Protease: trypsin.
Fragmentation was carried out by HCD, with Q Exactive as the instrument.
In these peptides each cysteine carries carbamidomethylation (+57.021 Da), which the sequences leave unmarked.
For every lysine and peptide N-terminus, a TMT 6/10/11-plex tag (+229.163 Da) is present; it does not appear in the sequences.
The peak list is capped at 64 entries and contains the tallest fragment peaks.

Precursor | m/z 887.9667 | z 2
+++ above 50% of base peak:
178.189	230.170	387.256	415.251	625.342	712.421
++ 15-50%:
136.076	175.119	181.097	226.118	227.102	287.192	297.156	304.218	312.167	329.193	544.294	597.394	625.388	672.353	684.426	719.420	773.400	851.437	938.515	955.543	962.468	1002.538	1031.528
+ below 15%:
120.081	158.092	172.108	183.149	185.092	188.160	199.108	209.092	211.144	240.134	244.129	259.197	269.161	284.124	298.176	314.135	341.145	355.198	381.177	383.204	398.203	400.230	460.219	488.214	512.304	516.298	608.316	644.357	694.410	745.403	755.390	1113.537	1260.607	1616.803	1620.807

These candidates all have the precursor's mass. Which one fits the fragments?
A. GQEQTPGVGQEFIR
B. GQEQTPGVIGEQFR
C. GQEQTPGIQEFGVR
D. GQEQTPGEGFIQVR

D = GQEQTPGEGFIQVR. b and y ions matched: 7 for A, 7 for B, 7 for C and 10 for D.

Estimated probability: 99%
Fragment matches: imm(F) (120.08) | y1-NH3 (158.09) | y1 (175.12) | tag ion (230.17) | a1 (259.20) | int. PGE (284.12) | b1 (287.19) | int. PGEG (341.15) | a2 (387.26) | b2 (415.25) | int. PGEGF (488.21) | a3 (516.30) | b3 (544.29) | a4 (644.36) | b4 (672.35) | y6 (719.42) | a5 (745.40) | b5-H2O (755.39) | b5 (773.40) | y9 (1002.54) | b9 (1113.54) | b10 (1260.61)